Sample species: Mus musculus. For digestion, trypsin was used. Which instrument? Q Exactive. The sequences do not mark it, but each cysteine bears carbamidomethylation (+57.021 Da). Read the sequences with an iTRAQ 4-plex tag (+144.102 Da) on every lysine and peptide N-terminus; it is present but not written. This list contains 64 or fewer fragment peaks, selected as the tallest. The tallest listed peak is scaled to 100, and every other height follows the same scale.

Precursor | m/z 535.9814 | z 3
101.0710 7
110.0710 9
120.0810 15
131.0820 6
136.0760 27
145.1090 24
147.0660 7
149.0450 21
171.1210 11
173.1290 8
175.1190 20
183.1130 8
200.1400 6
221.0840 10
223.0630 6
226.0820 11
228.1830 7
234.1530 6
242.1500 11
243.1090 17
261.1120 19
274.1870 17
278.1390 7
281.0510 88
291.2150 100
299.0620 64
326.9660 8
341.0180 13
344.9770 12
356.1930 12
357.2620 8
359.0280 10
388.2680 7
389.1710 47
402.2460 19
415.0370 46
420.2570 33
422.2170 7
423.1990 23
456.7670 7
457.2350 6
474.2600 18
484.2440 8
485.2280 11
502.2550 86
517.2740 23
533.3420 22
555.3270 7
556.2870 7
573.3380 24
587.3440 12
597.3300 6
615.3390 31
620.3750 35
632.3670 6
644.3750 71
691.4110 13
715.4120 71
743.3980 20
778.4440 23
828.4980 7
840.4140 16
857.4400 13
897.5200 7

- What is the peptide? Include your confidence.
  VLSEAAISASLEK, 99%

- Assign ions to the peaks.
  {"y(1)": 291.22, "y(2)": 420.26, "y(3)": 533.34, "y(4)": 620.38, "y(5)": 691.41, "y(6)": 778.44, "b(2)": 357.26, "b(4)": 573.34, "b(5)": 644.38, "b(6)": 715.41, "b(7)": 828.50, "y(1)-NH3": 274.19, "y(2)-H2O": 402.25, "b(4)-H2O": 555.33, "b(8)-H2O": 897.52, "cleaved tag": 145.11}

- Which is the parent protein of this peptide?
  Fatty acid CoA ligase Acsl3 (Acsl3, Q9CZW4), residues 661 to 673.

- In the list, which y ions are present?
  y1, y2, y3, y4, y5 and y6.

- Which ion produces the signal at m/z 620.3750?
  The ion observed at m/z 620.3750 is y(4). It represents the last 4 residues (SLEK), charge 1+.